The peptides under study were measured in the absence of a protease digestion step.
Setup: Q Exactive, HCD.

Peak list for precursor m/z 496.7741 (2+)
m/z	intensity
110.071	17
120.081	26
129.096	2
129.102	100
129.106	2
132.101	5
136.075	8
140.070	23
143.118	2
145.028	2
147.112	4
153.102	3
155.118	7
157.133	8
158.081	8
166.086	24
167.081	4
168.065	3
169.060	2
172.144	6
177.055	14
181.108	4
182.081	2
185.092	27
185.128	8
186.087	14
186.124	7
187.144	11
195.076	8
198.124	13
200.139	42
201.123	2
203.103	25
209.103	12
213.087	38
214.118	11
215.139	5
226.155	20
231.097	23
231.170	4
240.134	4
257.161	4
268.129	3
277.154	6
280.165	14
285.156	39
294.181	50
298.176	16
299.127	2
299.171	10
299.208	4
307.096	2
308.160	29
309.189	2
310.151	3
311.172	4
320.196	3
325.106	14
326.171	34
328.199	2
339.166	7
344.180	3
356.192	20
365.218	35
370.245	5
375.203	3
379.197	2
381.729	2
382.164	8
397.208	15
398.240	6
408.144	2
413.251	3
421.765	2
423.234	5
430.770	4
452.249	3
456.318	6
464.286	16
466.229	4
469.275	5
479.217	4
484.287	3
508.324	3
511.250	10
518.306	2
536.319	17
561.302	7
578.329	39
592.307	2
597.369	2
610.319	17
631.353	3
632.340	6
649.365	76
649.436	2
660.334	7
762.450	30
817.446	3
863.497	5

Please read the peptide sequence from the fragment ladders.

For precursor m/z 496.7741 and charge 2+: neutral mass 991.534 Da.

From a start of water plus a proton (19.018), the y ions read from the C-terminal end:
y1 166.086: +147.068 = F
y2 294.181: +128.095 = K
y3 365.218: +71.037 = A
y4 464.286: +99.068 = V
y5 578.329: +114.043 = N
y6 649.365: +71.036 = A
y7 762.450: +113.085 = L/I
y8 863.497: +101.047 = T
Last y ion to MH+: 129.04 = E

b series from the N-terminal end, starting value H+ (1.007):
b2 231.097: +230.090 = perhaps E + T, or M + V (order unknown)
b3 344.180: +113.083 = L/I

We match the spectrum to ETIANVAKF, calculated mass 991.534 Da. These steps cannot tell L from I.

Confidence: 99%
Assignments: 166.086 (y1) | 294.181 (y2) | 365.218 (y3) | 464.286 (y4) | 578.329 (y5) | 649.365 (y6) | 762.450 (y7) | 381.729 (y7++) | 863.497 (y8) | 231.097 (b2) | 344.180 (b3) | 277.154 (y2-NH3) | 561.302 (y5-NH3) | 632.340 (y6-NH3) | 213.087 (b2-H2O) | 326.171 (b3-H2O) | 397.208 (b4-H2O) | 511.250 (b5-H2O) | 610.319 (b6-H2O) | 203.103 (a2) | 157.133 (internal IA-CO) | 172.144 (internal AK-CO) | 185.128 (internal IA) | 186.087 (internal AN) | 186.124 (internal NV-CO) | 187.144 (internal TI-CO) | 200.139 (internal AK) | 214.118 (internal NV) | 215.139 (internal TI) | 285.156 (internal ANV) | 299.171 (internal IAN) | 299.208 (internal VAK) | 356.192 (internal ANVA) | 398.240 (internal IANV) | 413.251 (internal NVAK) | 120.081 (Imm-F)